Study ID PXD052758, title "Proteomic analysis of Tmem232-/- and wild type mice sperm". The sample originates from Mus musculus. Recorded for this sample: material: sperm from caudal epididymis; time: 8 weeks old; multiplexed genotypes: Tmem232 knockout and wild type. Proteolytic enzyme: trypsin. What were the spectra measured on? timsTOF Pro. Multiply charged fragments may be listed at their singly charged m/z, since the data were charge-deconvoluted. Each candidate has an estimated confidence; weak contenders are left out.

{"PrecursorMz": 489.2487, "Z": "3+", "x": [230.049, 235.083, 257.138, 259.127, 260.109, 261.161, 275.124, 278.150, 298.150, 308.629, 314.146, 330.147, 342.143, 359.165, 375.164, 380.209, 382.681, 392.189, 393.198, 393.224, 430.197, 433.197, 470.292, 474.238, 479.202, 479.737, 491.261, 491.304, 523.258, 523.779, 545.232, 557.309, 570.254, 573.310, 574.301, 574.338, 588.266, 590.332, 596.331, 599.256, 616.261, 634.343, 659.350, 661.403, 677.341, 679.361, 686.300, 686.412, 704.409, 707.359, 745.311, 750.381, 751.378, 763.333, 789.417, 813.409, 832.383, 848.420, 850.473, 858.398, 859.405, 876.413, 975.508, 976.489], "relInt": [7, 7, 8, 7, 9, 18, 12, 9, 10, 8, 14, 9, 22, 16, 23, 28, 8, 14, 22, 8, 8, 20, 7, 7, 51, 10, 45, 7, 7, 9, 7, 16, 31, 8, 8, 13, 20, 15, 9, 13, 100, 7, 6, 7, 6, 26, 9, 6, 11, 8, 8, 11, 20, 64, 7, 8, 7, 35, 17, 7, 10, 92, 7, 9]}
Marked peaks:
278.150: y(2)
392.189: y(3)
491.261: y(4)
590.332: y(5)
850.473: y(7)
342.143: b(2)
479.202: b(3)
616.261: b(4)
308.629: b(4) 2+
763.333: b(5)
876.413: b(6)
375.164: y(3)-NH3
474.238: y(4)-NH3
573.310: y(5)-NH3
745.311: b(5)-H2O
858.398: b(6)-H2O
314.146: a(2)
588.266: a(4)
848.420: a(6)
275.124: int HH
Interpretation: [Delta:H(2)C(2)]-EWHHFLVVNMK
Confidence: 90%
Calculated monoisotopic mass: 1464.7336 Da | Error: -6.4 ppm | Explained intensity: 54% | Backbone bonds with an ion: 8 of 10 | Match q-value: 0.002